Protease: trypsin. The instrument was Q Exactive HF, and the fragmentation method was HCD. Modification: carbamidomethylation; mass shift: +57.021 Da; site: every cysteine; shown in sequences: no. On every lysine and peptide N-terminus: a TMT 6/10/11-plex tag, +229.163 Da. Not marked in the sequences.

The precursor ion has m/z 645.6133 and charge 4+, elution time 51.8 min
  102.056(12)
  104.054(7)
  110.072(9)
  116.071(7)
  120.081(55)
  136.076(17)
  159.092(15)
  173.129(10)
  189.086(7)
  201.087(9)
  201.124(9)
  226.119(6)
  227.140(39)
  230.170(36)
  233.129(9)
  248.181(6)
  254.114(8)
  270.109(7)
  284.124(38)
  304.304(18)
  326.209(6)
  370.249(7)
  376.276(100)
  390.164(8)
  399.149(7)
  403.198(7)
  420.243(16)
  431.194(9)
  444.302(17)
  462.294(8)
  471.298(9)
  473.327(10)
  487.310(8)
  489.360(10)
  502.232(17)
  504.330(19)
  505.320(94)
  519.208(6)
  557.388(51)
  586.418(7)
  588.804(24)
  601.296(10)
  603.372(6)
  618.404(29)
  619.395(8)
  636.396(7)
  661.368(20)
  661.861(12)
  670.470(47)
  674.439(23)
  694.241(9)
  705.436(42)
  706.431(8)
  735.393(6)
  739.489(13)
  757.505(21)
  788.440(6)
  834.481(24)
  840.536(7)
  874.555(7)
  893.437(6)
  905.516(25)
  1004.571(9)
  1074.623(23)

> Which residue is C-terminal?
Lysine (K).

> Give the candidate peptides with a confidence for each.
#1 TILLSTTDPADFAVAESLEK	near certain

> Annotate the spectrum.
376.276 y1, 505.320 y2, 120.081 F immonium, 557.388 b3, 670.470 b4, 705.436 y4, 284.124 int. DPA, 230.170 cleaved tag, 618.404 y3, 905.516 y6, 834.481 y5, 1074.623 b8, 757.505 b5, 444.302 b2, 502.232 int. PADFA, 739.489 b5-H2O, 102.056 E immonium, 601.296 int. PADFAV, 173.129 int. LS-CO, 431.194 int. PADF, 201.124 int. LS, 201.087 int. AE, 487.310 y2-H2O, 840.536 b6-H2O, 189.086 int. ST, 399.149 int. DPAD

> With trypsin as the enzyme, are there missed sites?
No.